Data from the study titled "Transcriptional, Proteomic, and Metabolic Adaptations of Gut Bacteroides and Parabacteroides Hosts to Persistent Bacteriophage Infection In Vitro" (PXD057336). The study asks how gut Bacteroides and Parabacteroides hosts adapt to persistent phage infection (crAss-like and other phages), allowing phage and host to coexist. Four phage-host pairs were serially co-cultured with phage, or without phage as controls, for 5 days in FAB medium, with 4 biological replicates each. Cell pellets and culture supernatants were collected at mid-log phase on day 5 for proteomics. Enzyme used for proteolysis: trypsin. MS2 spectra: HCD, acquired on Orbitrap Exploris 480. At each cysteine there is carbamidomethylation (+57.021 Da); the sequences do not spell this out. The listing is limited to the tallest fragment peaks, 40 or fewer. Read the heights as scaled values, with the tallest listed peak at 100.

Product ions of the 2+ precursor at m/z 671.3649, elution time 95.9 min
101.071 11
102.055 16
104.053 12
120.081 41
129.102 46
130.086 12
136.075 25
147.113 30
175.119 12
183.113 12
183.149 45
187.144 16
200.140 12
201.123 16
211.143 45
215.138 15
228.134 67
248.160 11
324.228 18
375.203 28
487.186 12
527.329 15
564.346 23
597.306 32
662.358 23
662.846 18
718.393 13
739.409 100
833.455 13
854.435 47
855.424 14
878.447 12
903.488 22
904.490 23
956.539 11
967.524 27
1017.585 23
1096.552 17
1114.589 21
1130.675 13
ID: LNFLDPDALAPR, probability 0.99
Theoretical neutral mass: 1340.7089 Da
Error: +4.8 ppm
Backbone bonds with an ion: 6 of 11
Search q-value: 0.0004
Neutral mass: 1340.715 Da
Peak assignments:
101.071 11 unknown
102.055 16 unknown
104.053 12 unknown
120.081 41 immonium F
129.102 46 unknown
130.086 12 unknown
136.075 25 unknown
147.113 30 unknown
175.119 12 y1
183.113 12 unknown
183.149 45 unknown
187.144 16 unknown
200.140 12 a2
201.123 16 unknown
211.143 45 unknown
215.138 15 unknown
228.134 67 b2
248.160 11 unknown
324.228 18 unknown
375.203 28 b3
487.186 12 unknown
527.329 15 y5
564.346 23 unknown
597.306 32 unknown
662.358 23 prec-H2O++
662.846 18 prec-NH3++
718.393 13 unknown
739.409 100 y7
833.455 13 unknown
854.435 47 y8
855.424 14 unknown
878.447 12 unknown
903.488 22 unknown
904.490 23 unknown
956.539 11 unknown
967.524 27 y9
1017.585 23 unknown
1096.552 17 unknown
1114.589 21 y10
1130.675 13 unknown